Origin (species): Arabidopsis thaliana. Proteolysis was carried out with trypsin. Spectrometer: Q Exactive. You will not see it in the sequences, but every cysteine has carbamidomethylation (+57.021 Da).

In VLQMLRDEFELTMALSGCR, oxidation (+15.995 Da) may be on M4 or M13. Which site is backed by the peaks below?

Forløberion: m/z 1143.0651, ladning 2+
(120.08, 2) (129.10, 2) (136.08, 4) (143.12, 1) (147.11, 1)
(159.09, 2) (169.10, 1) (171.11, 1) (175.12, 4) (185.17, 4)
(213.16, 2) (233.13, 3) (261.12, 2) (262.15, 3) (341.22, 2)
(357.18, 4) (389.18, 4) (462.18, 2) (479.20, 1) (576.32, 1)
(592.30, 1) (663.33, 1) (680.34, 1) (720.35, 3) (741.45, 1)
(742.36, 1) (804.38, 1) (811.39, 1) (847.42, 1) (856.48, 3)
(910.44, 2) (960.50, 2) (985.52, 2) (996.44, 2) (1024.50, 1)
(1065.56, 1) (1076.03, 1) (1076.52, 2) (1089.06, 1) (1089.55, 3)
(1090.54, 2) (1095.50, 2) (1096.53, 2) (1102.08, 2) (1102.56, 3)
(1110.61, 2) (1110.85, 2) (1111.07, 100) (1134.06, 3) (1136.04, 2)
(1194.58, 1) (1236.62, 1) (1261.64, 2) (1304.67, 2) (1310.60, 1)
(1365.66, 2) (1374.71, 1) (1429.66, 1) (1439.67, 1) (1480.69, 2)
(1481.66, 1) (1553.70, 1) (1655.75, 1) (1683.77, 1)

It is M13, and not M4, that fits b(7) at 856.48, b(8) at 985.52 and b(10) at 1261.64. The modification sits at M13, so the peptide is VLQMLRDEFELTM[Oxidation]ALSGCR.

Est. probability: 99%
Labelled peaks: 175.12 (y(1) +R), 479.20 (y(4) +SGC), 592.30 (y(5) +L), 663.33 (y(6) +A), 1024.50 (y(9) +LTM[Oxidation]), 1429.66 (y(12) +EFE), 213.16 (b(2) +VL), 341.22 (b(3) +Q), 741.45 (b(6) +MLR), 856.48 (b(7) +D), 985.52 (b(8) +E), 1261.64 (b(10) +FE), 1374.71 (b(11) +L), 847.42 (b(14)^2 +TM[Oxidation]A), 462.18 (y(4)-17), 960.50 (y(9)-64), 1236.62 (y(11)-64), 1683.77 (y(14)-17), 185.17 (a(2)), 1111.07 (prec-64^2), 1134.06 (prec-18^2), 120.08 (imm(F))